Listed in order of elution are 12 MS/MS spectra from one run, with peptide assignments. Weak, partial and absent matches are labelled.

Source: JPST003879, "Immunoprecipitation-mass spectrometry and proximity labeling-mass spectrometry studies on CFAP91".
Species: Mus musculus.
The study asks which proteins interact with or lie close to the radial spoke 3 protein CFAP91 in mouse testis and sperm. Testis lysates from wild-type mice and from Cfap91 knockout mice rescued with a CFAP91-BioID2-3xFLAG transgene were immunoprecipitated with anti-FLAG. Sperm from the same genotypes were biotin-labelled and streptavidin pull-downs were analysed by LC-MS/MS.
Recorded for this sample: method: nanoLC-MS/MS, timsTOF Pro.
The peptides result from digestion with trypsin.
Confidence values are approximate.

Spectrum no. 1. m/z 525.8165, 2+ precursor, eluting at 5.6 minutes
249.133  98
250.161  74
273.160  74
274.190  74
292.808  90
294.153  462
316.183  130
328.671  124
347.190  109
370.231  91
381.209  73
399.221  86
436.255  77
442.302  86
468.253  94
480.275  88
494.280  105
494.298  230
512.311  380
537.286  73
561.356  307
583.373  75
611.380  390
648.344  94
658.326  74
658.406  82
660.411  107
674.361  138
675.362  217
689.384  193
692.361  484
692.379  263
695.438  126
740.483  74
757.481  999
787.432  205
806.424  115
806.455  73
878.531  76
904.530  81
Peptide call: VH[Carbamidomethyl]PVTTLVK
Probability correct: 0.30
Other contenders: [Carbamidomethyl]-VHPVTTLVK (prob. 0.20)
Peaks accounted for (first sequence):
249.133  98 <?>
250.161  74 <?>
273.160  74 <?>
274.190  74 <?>
292.808  90 <?>
294.153  462 <b2>
316.183  130 <?>
328.671  124 <?>
347.190  109 <?>
370.231  91 <?>
381.209  73 <?>
399.221  86 <PVTT internal>
436.255  77 <?>
442.302  86 <y4-H2O>
468.253  94 <?>
480.275  88 <?>
494.280  105 <?>
494.298  230 <?>
512.311  380 <PVTTL internal>
537.286  73 <?>
561.356  307 <y5>
583.373  75 <?>
611.380  390 <PVTTLV internal>
648.344  94 <?>
658.326  74 <?>
658.406  82 <?>
660.411  107 <?>
674.361  138 <b6-H2O>
675.362  217 <?>
689.384  193 <?>
692.361  484 <?>
692.379  263 <b6>
695.438  126 <?>
740.483  74 <?>
757.481  999 <y7>
787.432  205 <b7-H2O>
806.424  115 <?>
806.455  73 <?>
878.531  76 <?>
904.530  81 <b8>

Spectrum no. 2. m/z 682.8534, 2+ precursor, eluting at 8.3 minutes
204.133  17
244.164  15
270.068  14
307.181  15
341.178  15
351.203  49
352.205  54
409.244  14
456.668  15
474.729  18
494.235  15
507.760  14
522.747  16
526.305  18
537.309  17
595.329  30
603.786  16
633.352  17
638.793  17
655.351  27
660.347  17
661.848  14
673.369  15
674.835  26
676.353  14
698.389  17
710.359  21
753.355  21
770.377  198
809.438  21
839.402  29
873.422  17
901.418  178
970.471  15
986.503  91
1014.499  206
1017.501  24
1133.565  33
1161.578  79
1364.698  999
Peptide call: unassigned

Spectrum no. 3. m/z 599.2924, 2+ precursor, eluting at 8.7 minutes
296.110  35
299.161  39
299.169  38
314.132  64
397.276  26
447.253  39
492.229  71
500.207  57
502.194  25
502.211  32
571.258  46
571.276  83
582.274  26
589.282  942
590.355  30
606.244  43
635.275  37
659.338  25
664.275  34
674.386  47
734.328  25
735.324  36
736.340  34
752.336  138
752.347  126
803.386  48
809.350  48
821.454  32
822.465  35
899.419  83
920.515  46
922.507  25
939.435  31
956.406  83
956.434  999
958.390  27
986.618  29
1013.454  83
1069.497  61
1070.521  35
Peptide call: [Carbamidomethyl]-AIGFYPSEEK
Probability correct: 0.75
Peaks accounted for:
296.110  35 <?>
299.161  39 <?>
299.169  38 <b3>
314.132  64 <PSE internal>
397.276  26 <?>
447.253  39 <?>
492.229  71 <y4>
500.207  57 <?>
502.194  25 <?>
502.211  32 <?>
571.258  46 <?>
571.276  83 <y5-H2O>
582.274  26 <?>
589.282  942 <y5>
590.355  30 <?>
606.244  43 <?>
635.275  37 <?>
659.338  25 <?>
664.275  34 <?>
674.386  47 <?>
734.328  25 <y6-H2O>
735.324  36 <y6-NH3>
736.340  34 <?>
752.336  138 <?>
752.347  126 <y6>
803.386  48 <?>
809.350  48 <?>
821.454  32 <?>
822.465  35 <?>
899.419  83 <y7>
920.515  46 <?>
922.507  25 <?>
939.435  31 <?>
956.406  83 <?>
956.434  999 <y8>
958.390  27 <?>
986.618  29 <?>
1013.454  83 <?>
1069.497  61 <?>
1070.521  35 <?>

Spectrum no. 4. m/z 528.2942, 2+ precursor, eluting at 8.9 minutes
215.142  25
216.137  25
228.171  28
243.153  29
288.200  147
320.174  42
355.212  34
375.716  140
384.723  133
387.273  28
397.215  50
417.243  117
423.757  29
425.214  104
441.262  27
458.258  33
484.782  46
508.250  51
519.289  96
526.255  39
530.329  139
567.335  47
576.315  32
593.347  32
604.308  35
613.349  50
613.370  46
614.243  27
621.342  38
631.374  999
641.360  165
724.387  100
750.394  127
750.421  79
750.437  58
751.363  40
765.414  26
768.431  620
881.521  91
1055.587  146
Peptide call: SSLHTLELR
Probability correct: 0.99
Protein: Leucine-rich repeat-containing protein 23 (Lrrc23, O35125)
Order not shown by the fragments: L8-R9
Peaks accounted for:
215.142  25 <?>
216.137  25 <?>
228.171  28 <?>
243.153  29 <?>
288.200  147 <y2>
320.174  42 <b6^2>
355.212  34 <?>
375.716  140 <y6-H2O^2>
384.723  133 <y6^2>
387.273  28 <?>
397.215  50 <a4>
417.243  117 <y3>
423.757  29 <?>
425.214  104 <b4>
441.262  27 <y7^2>
458.258  33 <?>
484.782  46 <y8^2>
508.250  51 <b5-H2O>
519.289  96 <p-H2O^2>
526.255  39 <b5>
530.329  139 <y4>
567.335  47 <?>
576.315  32 <?>
593.347  32 <?>
604.308  35 <?>
613.349  50 <?>
613.370  46 <y5-H2O>
614.243  27 <?>
621.342  38 <b6-H2O>
631.374  999 <y5>
641.360  165 <?>
724.387  100 <?>
750.394  127 <?>
750.421  79 <y6-H2O>
750.437  58 <?>
751.363  40 <?>
765.414  26 <?>
768.431  620 <y6>
881.521  91 <y7>
1055.587  146 <p>

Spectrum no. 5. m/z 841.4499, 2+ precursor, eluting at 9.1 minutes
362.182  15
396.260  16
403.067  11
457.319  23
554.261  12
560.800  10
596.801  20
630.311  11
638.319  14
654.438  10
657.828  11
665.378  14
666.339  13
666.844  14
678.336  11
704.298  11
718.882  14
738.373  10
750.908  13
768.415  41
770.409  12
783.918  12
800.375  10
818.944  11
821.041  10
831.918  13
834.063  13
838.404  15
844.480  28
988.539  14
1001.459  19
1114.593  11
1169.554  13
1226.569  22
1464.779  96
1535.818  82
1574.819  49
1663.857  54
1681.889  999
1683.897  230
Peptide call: KTLLGPAYGSPIEHAQ
Probability correct: 0.90
Protein: Cilia- and flagella-associated protein 251 (Cfap251, E9Q743)
Order not shown by the fragments: K1-L4, P6-A7, G9-S10, P11-H14
Peaks accounted for:
362.182  15 <?>
396.260  16 <?>
403.067  11 <?>
457.319  23 <?>
554.261  12 <?>
560.800  10 <?>
596.801  20 <?>
630.311  11 <?>
638.319  14 <?>
654.438  10 <?>
657.828  11 <?>
665.378  14 <?>
666.339  13 <?>
666.844  14 <?>
678.336  11 <?>
704.298  11 <?>
718.882  14 <?>
738.373  10 <?>
750.908  13 <?>
768.415  41 <b15^2>
770.409  12 <?>
783.918  12 <?>
800.375  10 <?>
818.944  11 <?>
821.041  10 <?>
831.918  13 <?>
834.063  13 <?>
838.404  15 <y8>
844.480  28 <b8>
988.539  14 <b10>
1001.459  19 <y9>
1114.593  11 <?>
1169.554  13 <y11>
1226.569  22 <y12>
1464.779  96 <b14>
1535.818  82 <b15>
1574.819  49 <?>
1663.857  54 <?>
1681.889  999 <p>
1683.897  230 <?>

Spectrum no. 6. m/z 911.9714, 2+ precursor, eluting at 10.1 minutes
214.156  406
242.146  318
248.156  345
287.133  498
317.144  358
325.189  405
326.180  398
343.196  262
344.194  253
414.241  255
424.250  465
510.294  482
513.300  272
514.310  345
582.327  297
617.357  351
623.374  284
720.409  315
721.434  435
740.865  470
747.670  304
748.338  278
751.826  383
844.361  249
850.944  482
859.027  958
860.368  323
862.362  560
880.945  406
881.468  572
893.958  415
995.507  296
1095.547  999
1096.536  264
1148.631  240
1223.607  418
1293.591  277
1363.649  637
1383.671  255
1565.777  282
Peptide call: [Carbamidomethyl]-AITVASQTNC[Carbamidomethyl]PLYVTK
Probability correct: 0.70
Peaks accounted for:
214.156  406 <a2>
242.146  318 <b2>
248.156  345 <y2>
287.133  498 <ASQ internal>
317.144  358 <SQT internal>
325.189  405 <b3-H2O>
326.180  398 <?>
343.196  262 <b3>
344.194  253 <?>
414.241  255 <?>
424.250  465 <b4-H2O>
510.294  482 <y4>
513.300  272 <b5>
514.310  345 <?>
582.327  297 <b6-H2O>
617.357  351 <?>
623.374  284 <y5>
720.409  315 <?>
721.434  435 <?>
740.865  470 <y13^2>
747.670  304 <?>
748.338  278 <?>
751.826  383 <?>
844.361  249 <?>
850.944  482 <?>
859.027  958 <?>
860.368  323 <?>
862.362  560 <?>
880.945  406 <?>
881.468  572 <?>
893.958  415 <?>
995.507  296 <?>
1095.547  999 <y9>
1096.536  264 <?>
1148.631  240 <?>
1223.607  418 <y10>
1293.591  277 <y11-NH3>
1363.649  637 <y12-H2O>
1383.671  255 <?>
1565.777  282 <?>

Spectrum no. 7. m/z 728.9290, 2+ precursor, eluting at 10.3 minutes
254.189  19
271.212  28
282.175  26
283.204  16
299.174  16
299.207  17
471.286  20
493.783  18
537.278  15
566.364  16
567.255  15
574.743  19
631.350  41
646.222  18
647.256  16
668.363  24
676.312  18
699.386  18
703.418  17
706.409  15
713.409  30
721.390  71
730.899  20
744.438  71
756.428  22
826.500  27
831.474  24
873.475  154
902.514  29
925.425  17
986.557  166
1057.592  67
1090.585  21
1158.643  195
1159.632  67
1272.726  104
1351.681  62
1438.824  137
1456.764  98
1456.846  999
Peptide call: [Carbamidomethyl]-KLTALEINQITR
Probability correct: 0.65
Peaks accounted for:
254.189  19 <?>
271.212  28 <a2>
282.175  26 <?>
283.204  16 <?>
299.174  16 <?>
299.207  17 <b2>
471.286  20 <b4>
493.783  18 <y8^2>
537.278  15 <?>
566.364  16 <b5-H2O>
567.255  15 <?>
574.743  19 <?>
631.350  41 <y5>
646.222  18 <?>
647.256  16 <?>
668.363  24 <?>
676.312  18 <?>
699.386  18 <?>
703.418  17 <?>
706.409  15 <?>
713.409  30 <b6>
721.390  71 <?>
730.899  20 <?>
744.438  71 <y6>
756.428  22 <?>
826.500  27 <b7>
831.474  24 <?>
873.475  154 <y7>
902.514  29 <?>
925.425  17 <?>
986.557  166 <y8>
1057.592  67 <y9>
1090.585  21 <?>
1158.643  195 <y10>
1159.632  67 <?>
1272.726  104 <?>
1351.681  62 <?>
1438.824  137 <?>
1456.764  98 <?>
1456.846  999 <p>

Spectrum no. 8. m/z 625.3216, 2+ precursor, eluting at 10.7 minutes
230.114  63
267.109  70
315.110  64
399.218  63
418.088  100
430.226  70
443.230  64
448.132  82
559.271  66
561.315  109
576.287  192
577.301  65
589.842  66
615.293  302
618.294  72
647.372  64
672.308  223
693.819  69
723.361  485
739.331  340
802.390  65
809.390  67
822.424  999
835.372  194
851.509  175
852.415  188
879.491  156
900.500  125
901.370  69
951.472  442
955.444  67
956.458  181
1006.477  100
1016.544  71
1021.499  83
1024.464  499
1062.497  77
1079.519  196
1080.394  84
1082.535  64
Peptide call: [Carbamidomethyl]-LQEVFGC[Carbamidomethyl]AIR
Probability correct: 0.85
Protein: Arginine--tRNA ligase, cytoplasmic (Rars1, Q9D0I9)
Order not shown by the fragments: G6-R10
Peaks accounted for:
230.114  63 <?>
267.109  70 <?>
315.110  64 <?>
399.218  63 <?>
418.088  100 <?>
430.226  70 <?>
443.230  64 <?>
448.132  82 <?>
559.271  66 <y5-NH3>
561.315  109 <?>
576.287  192 <y5>
577.301  65 <?>
589.842  66 <?>
615.293  302 <?>
618.294  72 <?>
647.372  64 <?>
672.308  223 <?>
693.819  69 <?>
723.361  485 <y6>
739.331  340 <?>
802.390  65 <?>
809.390  67 <?>
822.424  999 <y7>
835.372  194 <?>
851.509  175 <?>
852.415  188 <?>
879.491  156 <?>
900.500  125 <?>
901.370  69 <?>
951.472  442 <y8>
955.444  67 <?>
956.458  181 <?>
1006.477  100 <?>
1016.544  71 <?>
1021.499  83 <?>
1024.464  499 <?>
1062.497  77 <y9-NH3>
1079.519  196 <y9>
1080.394  84 <?>
1082.535  64 <?>

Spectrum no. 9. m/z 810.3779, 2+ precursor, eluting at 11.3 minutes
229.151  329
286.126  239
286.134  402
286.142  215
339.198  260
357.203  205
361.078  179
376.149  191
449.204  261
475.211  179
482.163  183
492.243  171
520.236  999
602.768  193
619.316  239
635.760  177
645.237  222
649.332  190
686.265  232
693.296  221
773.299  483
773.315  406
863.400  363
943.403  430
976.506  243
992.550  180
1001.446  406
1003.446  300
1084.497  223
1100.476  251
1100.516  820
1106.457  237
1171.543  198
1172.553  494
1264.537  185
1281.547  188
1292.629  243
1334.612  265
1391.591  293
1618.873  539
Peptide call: DAVYAVSC[Carbamidomethyl]HPYQPL
Probability correct: 0.99
Protein: Cilia- and flagella-associated protein 251 (Cfap251, E9Q743)
Order not shown by the fragments: D1-V3, S7-H9, Y11-Q12, P13-L14
Peaks accounted for:
229.151  329 <y2>
286.126  239 <?>
286.134  402 <?>
286.142  215 <b3>
339.198  260 <y3-H2O>
357.203  205 <?>
361.078  179 <?>
376.149  191 <?>
449.204  261 <b4>
475.211  179 <?>
482.163  183 <?>
492.243  171 <a5>
520.236  999 <b5>
602.768  193 <?>
619.316  239 <b6>
635.760  177 <?>
645.237  222 <?>
649.332  190 <?>
686.265  232 <?>
693.296  221 <?>
773.299  483 <?>
773.315  406 <?>
863.400  363 <?>
943.403  430 <?>
976.506  243 <?>
992.550  180 <?>
1001.446  406 <y8>
1003.446  300 <b9>
1084.497  223 <?>
1100.476  251 <b10>
1100.516  820 <y9>
1106.457  237 <?>
1171.543  198 <y10>
1172.553  494 <?>
1264.537  185 <?>
1281.547  188 <?>
1292.629  243 <?>
1334.612  265 <y11>
1391.591  293 <b12>
1618.873  539 <?>

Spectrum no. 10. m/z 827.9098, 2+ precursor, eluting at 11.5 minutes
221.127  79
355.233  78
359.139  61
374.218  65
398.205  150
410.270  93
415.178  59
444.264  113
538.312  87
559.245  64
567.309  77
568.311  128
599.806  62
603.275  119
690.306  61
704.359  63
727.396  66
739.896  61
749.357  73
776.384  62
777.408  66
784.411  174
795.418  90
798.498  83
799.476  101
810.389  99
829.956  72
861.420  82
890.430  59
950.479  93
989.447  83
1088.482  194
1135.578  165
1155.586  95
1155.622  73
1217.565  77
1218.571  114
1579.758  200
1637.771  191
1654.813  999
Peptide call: [Carbamidomethyl]-GPLLEVEAVSPSEDR
Probability correct: 0.35
Peaks accounted for:
221.127  79 <?>
355.233  78 <?>
359.139  61 <?>
374.218  65 <?>
398.205  150 <?>
410.270  93 <?>
415.178  59 <?>
444.264  113 <?>
538.312  87 <?>
559.245  64 <?>
567.309  77 <b5>
568.311  128 <?>
599.806  62 <?>
603.275  119 <y5>
690.306  61 <y6>
704.359  63 <?>
727.396  66 <?>
739.896  61 <?>
749.357  73 <?>
776.384  62 <?>
777.408  66 <b7-H2O>
784.411  174 <?>
795.418  90 <b7>
798.498  83 <?>
799.476  101 <?>
810.389  99 <?>
829.956  72 <?>
861.420  82 <?>
890.430  59 <?>
950.479  93 <?>
989.447  83 <y9>
1088.482  194 <?>
1135.578  165 <?>
1155.586  95 <?>
1155.622  73 <?>
1217.565  77 <y11>
1218.571  114 <y11 iso1>
1579.758  200 <?>
1637.771  191 <?>
1654.813  999 <p>

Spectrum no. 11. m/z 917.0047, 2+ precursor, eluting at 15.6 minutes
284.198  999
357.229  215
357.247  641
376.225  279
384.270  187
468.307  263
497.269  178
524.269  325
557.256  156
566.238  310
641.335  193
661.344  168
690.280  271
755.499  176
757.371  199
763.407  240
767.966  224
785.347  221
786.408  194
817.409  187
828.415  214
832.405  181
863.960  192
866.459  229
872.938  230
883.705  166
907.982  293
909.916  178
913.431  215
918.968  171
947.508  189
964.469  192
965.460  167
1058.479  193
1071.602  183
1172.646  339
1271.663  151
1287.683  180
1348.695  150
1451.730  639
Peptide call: [Carbamidomethyl]-LLVYDTSDGTLLQPLK
Probability correct: 0.35
Peaks accounted for:
284.198  999 <b2>
357.229  215 <?>
357.247  641 <y3>
376.225  279 <LVY internal>
384.270  187 <?>
468.307  263 <?>
497.269  178 <?>
524.269  325 <?>
557.256  156 <?>
566.238  310 <?>
641.335  193 <?>
661.344  168 <b5>
690.280  271 <?>
755.499  176 <?>
757.371  199 <?>
763.407  240 <?>
767.966  224 <?>
785.347  221 <?>
786.408  194 <?>
817.409  187 <?>
828.415  214 <?>
832.405  181 <?>
863.960  192 <?>
866.459  229 <?>
872.938  230 <?>
883.705  166 <?>
907.982  293 <p-H2O^2>
909.916  178 <?>
913.431  215 <?>
918.968  171 <?>
947.508  189 <?>
964.469  192 <b8>
965.460  167 <?>
1058.479  193 <?>
1071.602  183 <y10>
1172.646  339 <y11>
1271.663  151 <?>
1287.683  180 <y12>
1348.695  150 <b12>
1451.730  639 <?>

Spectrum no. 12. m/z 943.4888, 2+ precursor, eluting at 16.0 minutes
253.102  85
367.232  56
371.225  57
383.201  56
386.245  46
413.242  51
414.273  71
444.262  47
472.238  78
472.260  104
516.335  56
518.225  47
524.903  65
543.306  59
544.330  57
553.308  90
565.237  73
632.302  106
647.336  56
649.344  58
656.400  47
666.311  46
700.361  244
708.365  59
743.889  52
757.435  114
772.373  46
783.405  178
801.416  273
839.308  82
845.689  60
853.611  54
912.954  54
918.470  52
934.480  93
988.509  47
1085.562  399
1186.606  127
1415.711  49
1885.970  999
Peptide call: unassigned